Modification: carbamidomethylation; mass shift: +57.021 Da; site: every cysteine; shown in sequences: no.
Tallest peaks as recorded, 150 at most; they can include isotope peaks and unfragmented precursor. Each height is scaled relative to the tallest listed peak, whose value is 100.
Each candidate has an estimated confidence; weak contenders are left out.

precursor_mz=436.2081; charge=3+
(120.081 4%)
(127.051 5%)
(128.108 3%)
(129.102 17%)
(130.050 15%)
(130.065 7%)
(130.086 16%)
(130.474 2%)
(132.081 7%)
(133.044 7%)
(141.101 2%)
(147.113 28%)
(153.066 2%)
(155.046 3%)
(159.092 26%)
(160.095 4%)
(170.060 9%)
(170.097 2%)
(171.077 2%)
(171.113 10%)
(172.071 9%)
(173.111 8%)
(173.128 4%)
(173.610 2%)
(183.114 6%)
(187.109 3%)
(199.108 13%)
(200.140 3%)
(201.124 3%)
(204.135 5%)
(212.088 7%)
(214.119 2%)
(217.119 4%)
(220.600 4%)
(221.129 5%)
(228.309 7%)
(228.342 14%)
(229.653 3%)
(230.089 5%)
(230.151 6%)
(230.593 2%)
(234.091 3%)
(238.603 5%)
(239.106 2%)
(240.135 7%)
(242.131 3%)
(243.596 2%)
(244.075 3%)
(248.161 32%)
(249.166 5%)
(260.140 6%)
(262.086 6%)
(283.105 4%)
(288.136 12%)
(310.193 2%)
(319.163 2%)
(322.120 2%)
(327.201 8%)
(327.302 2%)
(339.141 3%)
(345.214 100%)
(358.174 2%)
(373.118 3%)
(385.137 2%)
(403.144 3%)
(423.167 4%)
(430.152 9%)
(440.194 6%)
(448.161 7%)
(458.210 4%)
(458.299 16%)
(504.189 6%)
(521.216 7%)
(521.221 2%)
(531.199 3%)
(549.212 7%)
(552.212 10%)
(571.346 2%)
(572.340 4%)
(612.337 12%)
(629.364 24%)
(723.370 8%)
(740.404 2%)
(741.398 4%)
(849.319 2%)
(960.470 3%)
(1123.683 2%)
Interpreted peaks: 147.113 -> y1, 248.161 -> y2, 345.214 -> y3, 173.111 -> y3²⁺, 458.299 -> y4, 229.653 -> y4²⁺, 572.340 -> y5, 629.364 -> y6, 288.136 -> b2, 448.161 -> b3, 549.212 -> b4, 849.319 -> b7, 129.102 -> y1-H2O, 130.086 -> y1-NH3, 230.151 -> y2-H2O, 327.201 -> y3-H2O, 612.337 -> y6-NH3, 740.404 -> y7-H2O, 430.152 -> b3-H2O, 531.199 -> b4-H2O, 260.140 -> a2, 521.221 -> a4, 171.113 -> internal PT-CO, 172.071 -> internal GN, 199.108 -> internal PT, 234.091 -> internal TC-CO, 244.075 -> internal TC-H2O, 262.086 -> internal TC, 133.044 -> imm C(cam), 159.092 -> imm W, 160.095 -> imm W M+1, 173.610 -> y3²⁺ M+1, 249.166 -> y2 M+1
Putative IDs:
- WTCTEGNLPTK [near certain]
Precursor error: +0.1 ppm | Cleavages seen: 9 of 10 | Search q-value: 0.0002 | Taxon: Kingella kingae | Precursor neutral mass: 1305.602 Da

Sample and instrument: The specimen is from Kingella kingae PYKK081. Sample details: strain: KK03; genotype: wild type; material: purified type IV pili; medium: chocolate agar. The peptides result from digestion with trypsin. Data acquired on Orbitrap Exploris 480.